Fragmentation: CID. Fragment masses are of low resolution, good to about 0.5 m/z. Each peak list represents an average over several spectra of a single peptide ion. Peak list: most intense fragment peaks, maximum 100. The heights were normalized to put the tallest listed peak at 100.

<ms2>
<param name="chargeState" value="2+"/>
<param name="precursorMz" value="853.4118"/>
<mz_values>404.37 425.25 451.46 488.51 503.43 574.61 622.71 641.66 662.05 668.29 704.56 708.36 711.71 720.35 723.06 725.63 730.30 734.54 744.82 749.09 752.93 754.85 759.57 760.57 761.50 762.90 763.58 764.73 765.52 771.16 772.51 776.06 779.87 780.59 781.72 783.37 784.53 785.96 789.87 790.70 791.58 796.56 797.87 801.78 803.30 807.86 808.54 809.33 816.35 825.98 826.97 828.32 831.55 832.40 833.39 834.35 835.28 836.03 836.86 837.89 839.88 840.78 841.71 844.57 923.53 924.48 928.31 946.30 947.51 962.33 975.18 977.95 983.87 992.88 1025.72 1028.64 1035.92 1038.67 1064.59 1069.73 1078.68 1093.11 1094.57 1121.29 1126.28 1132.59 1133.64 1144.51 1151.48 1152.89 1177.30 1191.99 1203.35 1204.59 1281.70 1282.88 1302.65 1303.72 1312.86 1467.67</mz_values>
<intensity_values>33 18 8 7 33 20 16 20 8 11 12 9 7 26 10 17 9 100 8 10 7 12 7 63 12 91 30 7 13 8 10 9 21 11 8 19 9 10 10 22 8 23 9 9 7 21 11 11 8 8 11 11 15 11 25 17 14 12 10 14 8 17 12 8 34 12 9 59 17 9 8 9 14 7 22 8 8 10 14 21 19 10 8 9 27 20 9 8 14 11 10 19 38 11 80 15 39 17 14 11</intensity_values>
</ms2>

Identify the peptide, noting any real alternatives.
[iTRAQ8plex]-VVAWYDNEWGY
Probability: 99%

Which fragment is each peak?
404.37,b1
425.25,y3
503.43,b2
574.61,b3
668.29,y5
760.57,b4
761.50,b4 13C
783.37,y6
784.53,y6 13C
844.57,precursor-H2O^2
923.53,b5
924.48,b5 13C
946.30,y7
1038.67,b6
1132.59,y8
1133.64,y8 13C
1203.35,y9
1281.70,b8
1282.88,b8 13C
1302.65,y10
1303.72,y10 13C
1467.67,b9

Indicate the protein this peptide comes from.
Glyceraldehyde-3-phosphate dehydrogenase GAPB, chloroplastic (GAPB, P25857), residues 393 to 403.

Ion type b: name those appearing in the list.
b1, b2, b3, b4, b5, b6, b8 and b9.